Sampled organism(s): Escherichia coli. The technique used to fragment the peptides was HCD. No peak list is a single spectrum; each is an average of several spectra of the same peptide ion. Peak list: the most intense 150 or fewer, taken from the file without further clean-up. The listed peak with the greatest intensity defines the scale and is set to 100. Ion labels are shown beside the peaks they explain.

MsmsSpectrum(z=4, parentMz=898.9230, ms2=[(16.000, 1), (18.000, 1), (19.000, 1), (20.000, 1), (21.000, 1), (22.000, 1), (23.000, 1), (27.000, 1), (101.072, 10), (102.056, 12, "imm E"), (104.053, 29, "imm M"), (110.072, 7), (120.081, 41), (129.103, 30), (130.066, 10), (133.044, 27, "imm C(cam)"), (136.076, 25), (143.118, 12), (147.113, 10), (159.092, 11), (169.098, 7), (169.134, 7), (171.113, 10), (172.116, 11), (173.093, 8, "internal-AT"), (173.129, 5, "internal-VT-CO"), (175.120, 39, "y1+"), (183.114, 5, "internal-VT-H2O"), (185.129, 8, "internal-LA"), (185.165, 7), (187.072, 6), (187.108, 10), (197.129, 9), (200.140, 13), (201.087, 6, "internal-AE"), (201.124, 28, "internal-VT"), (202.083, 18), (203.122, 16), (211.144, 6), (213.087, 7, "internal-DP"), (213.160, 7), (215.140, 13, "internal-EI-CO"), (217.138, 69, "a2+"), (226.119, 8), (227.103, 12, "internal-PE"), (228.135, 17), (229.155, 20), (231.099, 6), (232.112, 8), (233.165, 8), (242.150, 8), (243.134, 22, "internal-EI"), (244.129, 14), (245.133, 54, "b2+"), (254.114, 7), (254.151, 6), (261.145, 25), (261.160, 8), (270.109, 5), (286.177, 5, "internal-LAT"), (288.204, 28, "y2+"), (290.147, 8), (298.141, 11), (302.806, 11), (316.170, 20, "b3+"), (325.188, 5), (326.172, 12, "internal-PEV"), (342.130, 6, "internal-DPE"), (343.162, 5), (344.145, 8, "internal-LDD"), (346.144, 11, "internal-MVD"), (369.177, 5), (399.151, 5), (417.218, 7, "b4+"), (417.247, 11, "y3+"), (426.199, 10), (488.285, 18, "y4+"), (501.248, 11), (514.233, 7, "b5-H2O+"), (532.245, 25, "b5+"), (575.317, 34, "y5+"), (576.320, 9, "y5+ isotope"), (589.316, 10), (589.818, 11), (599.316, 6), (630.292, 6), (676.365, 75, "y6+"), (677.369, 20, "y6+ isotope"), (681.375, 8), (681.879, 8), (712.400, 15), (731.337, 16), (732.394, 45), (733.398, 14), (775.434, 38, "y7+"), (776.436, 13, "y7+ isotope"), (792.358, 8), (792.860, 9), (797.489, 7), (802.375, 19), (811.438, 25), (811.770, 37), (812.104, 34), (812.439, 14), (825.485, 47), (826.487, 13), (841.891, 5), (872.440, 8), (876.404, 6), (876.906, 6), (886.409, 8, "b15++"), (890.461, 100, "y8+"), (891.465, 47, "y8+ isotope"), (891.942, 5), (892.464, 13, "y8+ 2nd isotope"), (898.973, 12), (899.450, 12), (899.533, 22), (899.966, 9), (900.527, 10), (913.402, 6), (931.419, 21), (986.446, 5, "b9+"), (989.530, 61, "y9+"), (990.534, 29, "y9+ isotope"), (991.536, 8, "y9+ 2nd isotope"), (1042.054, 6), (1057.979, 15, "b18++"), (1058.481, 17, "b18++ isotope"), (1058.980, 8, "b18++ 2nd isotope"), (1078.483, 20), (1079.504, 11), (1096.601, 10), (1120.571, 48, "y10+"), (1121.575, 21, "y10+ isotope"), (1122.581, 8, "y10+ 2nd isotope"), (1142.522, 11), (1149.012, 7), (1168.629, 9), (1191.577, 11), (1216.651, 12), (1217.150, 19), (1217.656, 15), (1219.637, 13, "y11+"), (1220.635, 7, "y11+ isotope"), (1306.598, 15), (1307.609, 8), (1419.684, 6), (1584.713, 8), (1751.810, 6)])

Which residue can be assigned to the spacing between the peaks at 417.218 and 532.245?
The spacing of 115.027 matches aspartate (D), whose residue mass is 115.027.

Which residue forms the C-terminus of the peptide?
It is arginine (R).

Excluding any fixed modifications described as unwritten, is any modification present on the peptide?
Yes, the peptide has carbamidomethylation on C20.

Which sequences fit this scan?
{"MLATDPEVEEEEERLLDDVC[Carbamidomethyl]VMVDVTSAEIR": "high, 99%"}

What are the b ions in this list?
b2, b3, b4, b5, b9, b15 and b18.